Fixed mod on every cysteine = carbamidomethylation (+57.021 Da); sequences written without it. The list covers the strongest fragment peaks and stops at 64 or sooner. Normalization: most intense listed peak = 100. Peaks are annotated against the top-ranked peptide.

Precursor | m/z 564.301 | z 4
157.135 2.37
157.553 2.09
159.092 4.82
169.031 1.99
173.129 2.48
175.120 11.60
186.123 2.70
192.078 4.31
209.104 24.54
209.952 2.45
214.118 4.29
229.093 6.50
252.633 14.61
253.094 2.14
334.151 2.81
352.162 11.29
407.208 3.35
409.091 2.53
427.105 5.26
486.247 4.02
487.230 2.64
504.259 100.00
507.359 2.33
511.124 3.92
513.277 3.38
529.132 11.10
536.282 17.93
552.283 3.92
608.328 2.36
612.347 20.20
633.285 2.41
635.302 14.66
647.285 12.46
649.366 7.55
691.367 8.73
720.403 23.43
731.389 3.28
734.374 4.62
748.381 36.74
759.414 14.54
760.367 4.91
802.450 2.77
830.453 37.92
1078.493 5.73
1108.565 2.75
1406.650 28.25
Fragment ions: 334.151 is b3-H2O, 352.162 is b3, 536.282 is b5, 552.283 is y4, 649.366 is b6, 720.403 is b7, 1108.565 is y9
Interpretation: VDHIAIAVNNVDEALKNYQK
Conf.: 90%
PTMs: none
Molecular formula: C99H160N28O32
Theoretical neutral mass: 2253.1753 Da
Matched intensity: 14%
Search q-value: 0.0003
Protein: Methylmalonyl-CoA epimerase (NVIE_028610, A0A060HPR9)

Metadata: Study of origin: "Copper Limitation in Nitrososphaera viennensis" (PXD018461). The biological material was derived from Nitrososphaera viennensis EN76. Recorded for this sample: strain: EN76; material: cells; treatment: copper limitation (TETA chelator); time: 13 days; extract: TRIzol protein extract. Peptides were generated by digestion with trypsin. Data acquired on Q Exactive Plus. Multiply charged fragments may be listed at their singly charged m/z, since the data were charge-deconvoluted.